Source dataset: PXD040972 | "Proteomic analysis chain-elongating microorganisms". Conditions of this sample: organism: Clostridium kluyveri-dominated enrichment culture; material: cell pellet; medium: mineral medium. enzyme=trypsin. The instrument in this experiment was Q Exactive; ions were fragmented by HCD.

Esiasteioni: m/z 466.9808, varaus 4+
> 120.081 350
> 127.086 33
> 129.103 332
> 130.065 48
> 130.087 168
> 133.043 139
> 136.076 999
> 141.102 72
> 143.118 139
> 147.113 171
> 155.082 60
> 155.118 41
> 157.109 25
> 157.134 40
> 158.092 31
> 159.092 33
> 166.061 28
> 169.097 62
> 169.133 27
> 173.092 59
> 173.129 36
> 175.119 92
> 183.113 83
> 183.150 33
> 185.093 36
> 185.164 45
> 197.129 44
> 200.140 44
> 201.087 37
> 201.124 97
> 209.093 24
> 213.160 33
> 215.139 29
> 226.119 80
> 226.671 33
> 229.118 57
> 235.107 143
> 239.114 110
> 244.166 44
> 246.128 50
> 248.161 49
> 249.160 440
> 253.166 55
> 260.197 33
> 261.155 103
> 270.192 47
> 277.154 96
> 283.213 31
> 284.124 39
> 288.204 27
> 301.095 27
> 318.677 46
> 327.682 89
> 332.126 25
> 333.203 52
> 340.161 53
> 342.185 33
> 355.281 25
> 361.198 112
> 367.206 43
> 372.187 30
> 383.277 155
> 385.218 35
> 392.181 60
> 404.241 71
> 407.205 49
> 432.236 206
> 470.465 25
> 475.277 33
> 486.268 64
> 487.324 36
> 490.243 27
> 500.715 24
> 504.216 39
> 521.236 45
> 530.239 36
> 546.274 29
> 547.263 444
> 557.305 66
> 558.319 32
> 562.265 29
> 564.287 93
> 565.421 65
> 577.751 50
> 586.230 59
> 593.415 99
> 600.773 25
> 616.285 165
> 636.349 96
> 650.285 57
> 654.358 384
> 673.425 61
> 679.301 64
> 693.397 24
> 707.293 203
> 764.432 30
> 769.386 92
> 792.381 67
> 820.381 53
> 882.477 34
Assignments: y(1) = 147.11; y(2) = 248.16; y(3) = 385.22; y(4) = 486.27; y(5) = 557.31; y(6) = 654.36; y(6)^2 = 327.68; y(7) = 769.39; y(8) = 882.48; b(3) = 361.20; b(4) = 432.24; b(5) = 547.26; b(6) = 707.29; b(7) = 820.38; y(1)-H2O = 129.10; y(1)-NH3 = 130.09; y(3)-H2O = 367.21; y(6)-H2O = 636.35; y(6)-H2O^2 = 318.68; b(5)-NH3 = 530.24; a(3) = 333.20; a(4) = 404.24; a(6) = 679.30; a(7) = 792.38; int PA-CO = 141.10; int AT-H2O = 155.08; int PA = 169.10; int AT = 173.09; int LD-CO = 201.12; int LD = 229.12; int TH = 239.11; int IY-CO = 249.16; int IY = 277.15; int DPA = 284.12; int THT = 340.16; int YLD = 392.18; int PATH = 407.21; imm. F = 120.08; imm. C(cam) = 133.04; imm. Y = 136.08
Assignment: RGFADC[Carbamidomethyl]IYLDPATHTK, 0.99
Mods: carbamidomethylation on C6
Molecular formula: C82H125N23O25S
Calculated mass: 1863.8938 Da
Matched intensity: 66%
Bond coverage: 13 of 15
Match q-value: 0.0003
Observed mass: 1863.894 Da
Residues whose order the peaks leave open: R1-F3